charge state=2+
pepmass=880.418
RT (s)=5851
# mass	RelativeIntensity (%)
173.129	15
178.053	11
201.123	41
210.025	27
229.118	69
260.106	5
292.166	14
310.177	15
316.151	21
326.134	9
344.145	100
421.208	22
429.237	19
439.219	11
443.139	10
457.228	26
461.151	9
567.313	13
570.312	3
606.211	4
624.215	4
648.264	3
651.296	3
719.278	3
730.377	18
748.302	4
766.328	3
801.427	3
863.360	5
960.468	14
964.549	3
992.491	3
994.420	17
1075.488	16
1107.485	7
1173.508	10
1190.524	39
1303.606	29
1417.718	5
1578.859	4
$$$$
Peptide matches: {"[+27.9949]-SIDLLDDTEYKEYK": 0.55, "S[+27.9949]IDLLDDTEYKEYK": 0.25}
The peaks do not settle the modification site.
Fragment matches under the best match:
344.145  b(3)
229.118  b(2)
201.123  a(2)
1190.524  y(9)
1303.606  y(10)
457.228  b(4)
421.208  y(3)-H2O
316.151  a(3)
429.237  a(4)
730.377  y(5)
1075.488  y(8)
310.177  y(2)
292.166  y(2)-H2O
960.468  y(7)
567.313  y(4)
439.219  y(3)
461.151  DDTE internal
326.134  b(3)-H2O
570.312  b(5)

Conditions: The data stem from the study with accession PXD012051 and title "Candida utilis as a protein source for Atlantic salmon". Source species: Salmo salar. Conditions of this sample: material: blood plasma. Digestion: trypsin. Data were collected on Q Exactive.